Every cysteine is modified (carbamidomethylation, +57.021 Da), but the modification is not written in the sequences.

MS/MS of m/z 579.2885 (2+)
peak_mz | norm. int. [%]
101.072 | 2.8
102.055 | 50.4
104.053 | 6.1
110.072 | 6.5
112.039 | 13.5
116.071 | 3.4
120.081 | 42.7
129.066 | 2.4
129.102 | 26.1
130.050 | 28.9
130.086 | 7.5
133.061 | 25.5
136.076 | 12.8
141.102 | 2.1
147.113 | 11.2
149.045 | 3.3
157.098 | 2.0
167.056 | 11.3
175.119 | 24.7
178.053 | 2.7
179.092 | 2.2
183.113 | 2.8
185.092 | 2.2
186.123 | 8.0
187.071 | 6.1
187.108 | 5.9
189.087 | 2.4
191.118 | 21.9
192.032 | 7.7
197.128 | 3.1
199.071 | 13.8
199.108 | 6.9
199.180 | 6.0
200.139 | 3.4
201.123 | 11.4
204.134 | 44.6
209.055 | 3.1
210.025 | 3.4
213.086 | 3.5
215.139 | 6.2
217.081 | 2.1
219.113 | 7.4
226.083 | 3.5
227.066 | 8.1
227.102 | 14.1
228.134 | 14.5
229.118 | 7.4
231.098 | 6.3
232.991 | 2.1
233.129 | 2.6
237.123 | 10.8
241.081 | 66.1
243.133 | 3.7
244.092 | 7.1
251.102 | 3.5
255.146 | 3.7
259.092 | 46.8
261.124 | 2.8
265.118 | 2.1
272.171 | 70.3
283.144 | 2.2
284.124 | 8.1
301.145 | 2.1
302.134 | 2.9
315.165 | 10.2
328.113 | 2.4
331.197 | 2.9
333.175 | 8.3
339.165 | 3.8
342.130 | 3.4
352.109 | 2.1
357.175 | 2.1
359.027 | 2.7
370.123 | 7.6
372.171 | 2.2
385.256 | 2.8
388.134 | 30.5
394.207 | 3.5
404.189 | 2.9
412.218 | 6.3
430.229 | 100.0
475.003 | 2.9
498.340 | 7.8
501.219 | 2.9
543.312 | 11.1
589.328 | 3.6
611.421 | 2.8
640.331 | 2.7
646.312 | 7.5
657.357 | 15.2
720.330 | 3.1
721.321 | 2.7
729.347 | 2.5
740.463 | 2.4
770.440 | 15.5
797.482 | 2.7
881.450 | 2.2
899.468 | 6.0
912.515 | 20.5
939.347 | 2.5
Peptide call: (ac)-SEELNLPEGK
Match probability: 0.99
Other possibilities: nothing close
Modified residues: acetylation on the N-terminus | Theoretical neutral mass: 1156.5612 Da | Matched intensity: 55% | Observed mass: 1156.562 Da
Ions assigned: 147.11 y1, 204.13 y2, 333.18 y3, 430.23 y4, 543.31 y5, 657.36 y6, 770.44 y7, 130.05 b1, 259.09 b2, 388.13 b3, 501.22 b4, 129.10 y1-H2O, 130.09 y1-NH3, 186.12 y2-H2O, 187.11 y2-NH3, 315.17 y3-H2O, 412.22 y4-H2O, 640.33 y6-NH3, 241.08 b2-H2O, 370.12 b3-H2O, 102.06 a1, 231.10 a2, 187.07 internal EG, 199.11 internal PE-CO, 200.14 internal LN-CO, 215.14 internal EL-CO, 227.10 internal PE, 228.13 internal LN, 243.13 internal EL, 284.12 internal PEG, 339.17 internal ELN-H2O, 357.18 internal ELN

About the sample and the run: In terms of species, the sample is from Homo sapiens. The protease here was trypsin. Fragmentation by HCD.